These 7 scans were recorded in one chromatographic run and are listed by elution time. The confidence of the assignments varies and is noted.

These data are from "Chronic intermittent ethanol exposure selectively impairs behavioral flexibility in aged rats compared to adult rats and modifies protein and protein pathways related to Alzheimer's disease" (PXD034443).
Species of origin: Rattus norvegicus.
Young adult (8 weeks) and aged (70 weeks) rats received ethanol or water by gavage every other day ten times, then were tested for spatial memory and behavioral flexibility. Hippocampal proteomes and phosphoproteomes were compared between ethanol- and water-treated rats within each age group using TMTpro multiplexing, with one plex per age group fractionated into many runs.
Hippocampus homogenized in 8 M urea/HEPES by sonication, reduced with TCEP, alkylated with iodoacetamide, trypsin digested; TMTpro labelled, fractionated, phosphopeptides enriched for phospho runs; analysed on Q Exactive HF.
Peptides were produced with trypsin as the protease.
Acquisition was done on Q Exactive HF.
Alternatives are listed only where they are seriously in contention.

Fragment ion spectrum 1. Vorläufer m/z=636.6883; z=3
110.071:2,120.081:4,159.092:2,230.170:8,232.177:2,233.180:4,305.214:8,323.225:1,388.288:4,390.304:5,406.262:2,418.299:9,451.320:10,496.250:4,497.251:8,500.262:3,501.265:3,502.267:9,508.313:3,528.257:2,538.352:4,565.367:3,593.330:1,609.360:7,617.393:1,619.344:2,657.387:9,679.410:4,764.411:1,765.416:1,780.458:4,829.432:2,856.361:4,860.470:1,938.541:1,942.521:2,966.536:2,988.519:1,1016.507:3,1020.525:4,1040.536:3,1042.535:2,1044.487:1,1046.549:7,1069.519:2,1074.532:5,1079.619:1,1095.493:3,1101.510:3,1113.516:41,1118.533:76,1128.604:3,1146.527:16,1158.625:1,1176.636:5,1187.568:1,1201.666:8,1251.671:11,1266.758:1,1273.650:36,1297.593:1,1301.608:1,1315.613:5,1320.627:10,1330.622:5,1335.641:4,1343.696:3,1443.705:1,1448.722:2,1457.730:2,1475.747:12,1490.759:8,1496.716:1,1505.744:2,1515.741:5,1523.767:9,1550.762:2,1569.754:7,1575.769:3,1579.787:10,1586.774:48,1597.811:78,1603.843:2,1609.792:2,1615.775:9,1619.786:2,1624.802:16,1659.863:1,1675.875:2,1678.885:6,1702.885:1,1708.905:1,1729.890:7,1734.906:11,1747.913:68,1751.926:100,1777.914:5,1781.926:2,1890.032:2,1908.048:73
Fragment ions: 120.081 -> immonium F; 159.092 -> immonium W; 305.214 -> cleaved tag; 390.304 -> a1; 418.299 -> b1; 451.320 -> y1; 538.352 -> y2; 565.367 -> b2; 617.393 -> y3-H2O; 679.410 -> b3; 780.458 -> b4; 829.432 -> y5; 938.541 -> a5; 942.521 -> y6; 966.536 -> b5; 1079.619 -> b6; 1128.604 -> y7; 1273.650 -> b8; 1343.696 -> y9; 1457.730 -> b10; 1490.759 -> y10; 1908.048 -> precursor
Best candidate: [TMTpro]-IFNTWLGDPSK[TMTpro] with a sodium ion in place of a proton (+21.982 Da) (unlocalised)
Chance of being right: 40%
Not ruled out: none of these 60%

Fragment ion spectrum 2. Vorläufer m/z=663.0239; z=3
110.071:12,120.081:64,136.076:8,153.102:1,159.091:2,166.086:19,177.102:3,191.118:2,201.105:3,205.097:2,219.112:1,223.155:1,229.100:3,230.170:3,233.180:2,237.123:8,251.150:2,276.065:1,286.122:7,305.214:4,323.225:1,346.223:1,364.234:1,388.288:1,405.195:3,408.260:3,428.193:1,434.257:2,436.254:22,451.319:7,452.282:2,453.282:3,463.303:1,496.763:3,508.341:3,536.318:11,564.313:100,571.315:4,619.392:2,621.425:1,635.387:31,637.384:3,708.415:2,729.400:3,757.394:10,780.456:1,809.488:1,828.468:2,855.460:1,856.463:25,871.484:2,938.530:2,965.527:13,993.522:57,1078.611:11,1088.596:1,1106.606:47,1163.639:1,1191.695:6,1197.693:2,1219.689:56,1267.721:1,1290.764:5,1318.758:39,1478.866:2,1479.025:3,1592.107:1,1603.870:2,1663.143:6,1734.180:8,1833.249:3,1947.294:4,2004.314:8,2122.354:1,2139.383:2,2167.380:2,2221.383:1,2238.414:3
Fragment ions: 110.071 -> immonium H; 120.081 -> immonium F; 159.091 -> immonium W; 166.086 -> y1; 177.102 -> int(GF-CO); 201.105 -> int(PM-CO); 205.097 -> int(GF); 219.112 -> y2-H2O; 223.155 -> int(HI-CO); 229.100 -> int(PM); 237.123 -> y2; 251.150 -> int(HI); 286.122 -> int(PMG); 305.214 -> cleaved tag; 364.234 -> int(HIL); 434.257 -> b1; 463.303 -> int(VHIL); 571.315 -> b2; 708.415 -> b9 2+; 729.400 -> a3; 757.394 -> b3; 828.468 -> a4; 856.463 -> b4; 965.527 -> a5; 993.522 -> b5; 1078.611 -> a6; 1088.596 -> b6-H2O; 1106.606 -> b6; 1191.695 -> a7; 1219.689 -> b7; 1290.764 -> a8; 1318.758 -> b8; 1603.870 -> b11
Best candidate: [TMTpro]-EHWVHILVPMGFAF
Chance of being right: 99%

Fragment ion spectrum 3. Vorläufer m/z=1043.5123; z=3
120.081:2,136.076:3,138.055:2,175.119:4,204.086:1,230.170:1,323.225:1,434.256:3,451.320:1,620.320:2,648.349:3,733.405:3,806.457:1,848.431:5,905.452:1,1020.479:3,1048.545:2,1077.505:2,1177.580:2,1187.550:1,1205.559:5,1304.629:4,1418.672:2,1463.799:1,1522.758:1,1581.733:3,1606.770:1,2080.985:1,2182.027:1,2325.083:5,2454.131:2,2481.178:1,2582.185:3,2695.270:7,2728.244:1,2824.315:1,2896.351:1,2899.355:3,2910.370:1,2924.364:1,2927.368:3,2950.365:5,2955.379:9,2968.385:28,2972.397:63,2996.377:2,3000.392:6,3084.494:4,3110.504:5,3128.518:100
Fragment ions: 120.081 -> immonium F; 136.076 -> immonium Y; 175.119 -> y1; 434.256 -> b1; 648.349 -> y5; 848.431 -> y7; 1048.545 -> y9; 1177.580 -> y10; 1522.758 -> y13; 1606.770 -> b12; 2080.985 -> b16; 2182.027 -> b17; 2454.131 -> y22; 2481.178 -> b20; 2582.185 -> y23; 2695.270 -> y24; 2728.244 -> b22; 2824.315 -> b23-NH3; 3128.518 -> precursor
Best candidate: [TMTpro]-ELQEGTYIMSAGPTFETVAESC[Carbamidomethyl]LLR with a sodium ion in place of a proton (+21.982 Da) (unlocalised)
Chance of being right: 40%
Not ruled out: none of these 60%

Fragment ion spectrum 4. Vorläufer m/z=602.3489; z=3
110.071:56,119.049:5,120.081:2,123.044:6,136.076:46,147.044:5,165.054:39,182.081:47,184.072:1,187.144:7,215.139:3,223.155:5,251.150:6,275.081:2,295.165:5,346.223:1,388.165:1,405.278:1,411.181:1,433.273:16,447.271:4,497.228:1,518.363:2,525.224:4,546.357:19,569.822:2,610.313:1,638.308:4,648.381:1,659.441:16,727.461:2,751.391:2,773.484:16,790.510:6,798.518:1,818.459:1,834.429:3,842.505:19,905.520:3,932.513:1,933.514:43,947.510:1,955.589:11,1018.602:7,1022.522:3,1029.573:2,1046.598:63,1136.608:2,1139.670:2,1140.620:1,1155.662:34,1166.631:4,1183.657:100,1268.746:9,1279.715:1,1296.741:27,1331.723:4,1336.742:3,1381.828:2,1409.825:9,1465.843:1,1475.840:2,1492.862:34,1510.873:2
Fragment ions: 110.071 -> immonium H; 136.076 -> immonium Y; 182.081 -> y1; 187.144 -> int(IT-CO); 215.139 -> int(IT); 223.155 -> int(LH-CO); 251.150 -> int(LH); 275.081 -> int(NC[Carbamidomethyl]); 295.165 -> y2; 388.165 -> int(LNC[Carbamidomethyl]); 405.278 -> a1; 411.181 -> int(C[Carbamidomethyl]LH); 433.273 -> b1; 518.363 -> a2; 525.224 -> int(NC[Carbamidomethyl]LH); 546.357 -> b2; 659.441 -> b3; 773.484 -> b4; 905.520 -> a5; 933.514 -> b5; 1018.602 -> a6; 1029.573 -> b6-NH3; 1046.598 -> b6; 1155.662 -> a7; 1166.631 -> b7-NH3; 1183.657 -> b7; 1268.746 -> a8; 1279.715 -> b8-NH3; 1296.741 -> b8; 1381.828 -> a9; 1409.825 -> b9; 1492.862 -> b10-H2O; 1510.873 -> b10
Best candidate: [TMTpro]-QLLNC[Carbamidomethyl]LHIITLY
Chance of being right: 99%

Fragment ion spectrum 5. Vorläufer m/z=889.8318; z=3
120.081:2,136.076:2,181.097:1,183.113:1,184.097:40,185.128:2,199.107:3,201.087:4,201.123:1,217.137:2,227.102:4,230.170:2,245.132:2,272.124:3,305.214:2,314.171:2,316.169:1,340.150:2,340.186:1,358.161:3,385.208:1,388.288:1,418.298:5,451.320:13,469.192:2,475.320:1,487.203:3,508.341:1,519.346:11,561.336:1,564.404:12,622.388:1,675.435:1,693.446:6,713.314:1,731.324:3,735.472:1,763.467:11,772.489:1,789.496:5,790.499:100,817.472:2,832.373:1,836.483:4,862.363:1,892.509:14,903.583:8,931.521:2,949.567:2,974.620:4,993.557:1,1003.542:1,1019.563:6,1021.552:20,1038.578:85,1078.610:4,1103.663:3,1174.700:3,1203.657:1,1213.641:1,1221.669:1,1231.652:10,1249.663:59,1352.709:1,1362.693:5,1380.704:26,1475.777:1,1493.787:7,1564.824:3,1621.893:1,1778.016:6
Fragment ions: 120.081 -> immonium F; 181.097 -> int(TP-H2O); 185.128 -> int(IA); 199.107 -> int(TP); 201.087 -> int(AE); 217.137 -> int(MI-CO); 227.102 -> int(PE); 245.132 -> int(MI); 272.124 -> int(AEA); 305.214 -> cleaved tag; 314.171 -> int(IAE); 316.169 -> int(MIA); 340.150 -> int(EK[Succinyl]-H2O); 340.186 -> int(IPE); 358.161 -> int(EK[Succinyl]); 385.208 -> int(IAEA); 418.298 -> b1; 451.320 -> y1; 469.192 -> int(EEK[Succinyl]-H2O); 487.203 -> int(EEK[Succinyl]); 519.346 -> b2; 564.404 -> y2; 675.435 -> y3-H2O; 693.446 -> y3; 731.324 -> int(PFEEK[Succinyl]); 735.472 -> a4; 763.467 -> b4; 772.489 -> y4-H2O; 790.499 -> y4; 862.363 -> int(PFEEK[Succinyl]M); 892.509 -> b5; 903.583 -> y5; 974.620 -> y6; 993.557 -> a6; 1003.542 -> b6-H2O; 1021.552 -> b6; 1103.663 -> y7; 1174.700 -> y8; 1221.669 -> a7; 1231.652 -> b7-H2O; 1249.663 -> b7; 1352.709 -> a8; 1362.693 -> b8-H2O; 1380.704 -> b8; 1475.777 -> b9-H2O; 1493.787 -> b9; 1564.824 -> b10
Best candidate: [TMTpro]-ITPFEEK[Succinyl]MIAEAIPELK[TMTpro]
Chance of being right: 90%

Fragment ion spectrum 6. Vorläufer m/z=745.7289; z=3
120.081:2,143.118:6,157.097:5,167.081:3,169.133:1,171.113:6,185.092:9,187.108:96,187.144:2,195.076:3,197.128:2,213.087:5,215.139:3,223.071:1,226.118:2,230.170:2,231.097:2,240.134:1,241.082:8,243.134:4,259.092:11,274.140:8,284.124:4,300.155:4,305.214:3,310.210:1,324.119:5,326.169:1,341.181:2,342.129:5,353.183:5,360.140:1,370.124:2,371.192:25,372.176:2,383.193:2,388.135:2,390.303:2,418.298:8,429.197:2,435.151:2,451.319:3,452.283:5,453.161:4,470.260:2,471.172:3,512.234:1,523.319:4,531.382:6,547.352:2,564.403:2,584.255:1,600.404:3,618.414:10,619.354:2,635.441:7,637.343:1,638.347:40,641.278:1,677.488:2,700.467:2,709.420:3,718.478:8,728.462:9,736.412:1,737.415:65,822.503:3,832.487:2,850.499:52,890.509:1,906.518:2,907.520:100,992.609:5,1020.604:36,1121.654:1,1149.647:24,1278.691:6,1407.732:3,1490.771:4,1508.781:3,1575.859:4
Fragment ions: 120.081 -> immonium F; 143.118 -> int(LG-CO); 157.097 -> int(PS-CO); 167.081 -> int(PS-H2O); 169.133 -> int(VP-CO); 171.113 -> int(LG); 185.092 -> int(PS); 187.108 -> y2; 187.144 -> int(TL-CO); 197.128 -> int(VP); 213.087 -> int(ET-H2O); 215.139 -> int(TL); 231.097 -> int(ET); 241.082 -> int(EE-H2O); 243.134 -> int(LE); 259.092 -> int(EE); 274.140 -> y3; 300.155 -> int(GLE); 305.214 -> cleaved tag; 341.181 -> int(GSVP); 342.129 -> int(EET-H2O); 353.183 -> y4-H2O; 360.140 -> int(EET); 370.124 -> int(EEE-H2O); 371.192 -> y4; 372.176 -> int(LEE); 388.135 -> int(EEE); 429.197 -> int(GLEE); 452.283 -> b1; 470.260 -> y5; 523.319 -> b2; 638.347 -> b3; 709.420 -> a4; 737.415 -> b4; 822.503 -> a5; 832.487 -> b5-H2O; 850.499 -> b5; 907.520 -> b6; 992.609 -> a7; 1020.604 -> b7; 1121.654 -> a8; 1149.647 -> b8; 1278.691 -> b9; 1407.732 -> b10; 1490.771 -> b11-H2O; 1508.781 -> b11
Best candidate: [TMTpro]-FADVLGLEEETLGSVPSPA
Chance of being right: 99%

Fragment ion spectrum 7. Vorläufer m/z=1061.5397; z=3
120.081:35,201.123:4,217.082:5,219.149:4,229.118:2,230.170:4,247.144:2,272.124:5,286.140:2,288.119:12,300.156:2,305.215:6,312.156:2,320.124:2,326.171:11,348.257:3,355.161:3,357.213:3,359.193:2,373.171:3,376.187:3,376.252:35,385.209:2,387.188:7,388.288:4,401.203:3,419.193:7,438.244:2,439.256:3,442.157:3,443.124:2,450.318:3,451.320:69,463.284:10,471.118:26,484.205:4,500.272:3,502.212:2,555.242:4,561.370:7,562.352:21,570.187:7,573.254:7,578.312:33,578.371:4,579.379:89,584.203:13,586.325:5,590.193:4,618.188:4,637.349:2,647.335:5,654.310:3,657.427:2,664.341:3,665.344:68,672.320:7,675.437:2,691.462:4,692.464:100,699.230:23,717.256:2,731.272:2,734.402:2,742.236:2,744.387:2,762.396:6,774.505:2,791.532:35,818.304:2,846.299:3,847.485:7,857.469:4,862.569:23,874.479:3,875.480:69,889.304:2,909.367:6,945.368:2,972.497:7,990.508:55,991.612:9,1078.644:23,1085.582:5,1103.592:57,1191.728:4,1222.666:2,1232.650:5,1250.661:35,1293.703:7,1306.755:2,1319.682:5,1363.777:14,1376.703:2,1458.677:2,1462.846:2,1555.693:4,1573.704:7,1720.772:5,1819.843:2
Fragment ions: 120.081 -> immonium F; 201.123 -> int(IS); 217.082 -> int(SE); 219.149 -> int(FV-CO); 229.118 -> int(ID); 247.144 -> int(FV); 272.124 -> int(VGD); 286.140 -> int(GDI); 288.119 -> int(SEA); 300.156 -> int(EAV); 305.215 -> cleaved tag; 320.124 -> int(GDF); 326.171 -> int(PID); 348.257 -> a1; 373.171 -> int(GDIS); 376.187 -> int(DLF); 376.252 -> b1; 385.209 -> int(VGDI); 387.188 -> int(SEAV); 401.203 -> int(ISEA); 419.193 -> int(GDFV); 439.256 -> int(PIDL); 451.320 -> y1; 463.284 -> b2; 471.118 -> int(FC[Trioxidation]GD); 561.370 -> y2-H2O; 562.352 -> y2-NH3; 578.312 -> b3; 579.379 -> y2; 586.325 -> int(PIDLF); 637.349 -> a4; 647.335 -> b4-H2O; 665.344 -> b4; 675.437 -> y3-NH3; 692.464 -> y3; 734.402 -> a5; 744.387 -> b5-H2O; 762.396 -> b5; 774.505 -> y4-NH3; 791.532 -> y4; 847.485 -> a6; 857.469 -> b6-H2O; 862.569 -> y5; 875.480 -> b6; 972.497 -> b7-H2O; 990.508 -> b7; 991.612 -> y6; 1078.644 -> y7; 1085.582 -> b8-H2O; 1103.592 -> b8; 1191.728 -> y8; 1222.666 -> a9; 1232.650 -> b9-H2O; 1250.661 -> b9; 1306.755 -> y9; 1363.777 -> y10; 1458.677 -> b11; 1462.846 -> y11; 1555.693 -> b12-H2O; 1573.704 -> b12; 1720.772 -> b13; 1819.843 -> b14
Best candidate: [TMTpro]-ASDSPIDLFC[Trioxidation]GDFVGDISEAVIQK[TMTpro]
Chance of being right: 85%
Not ruled out: none of these 15%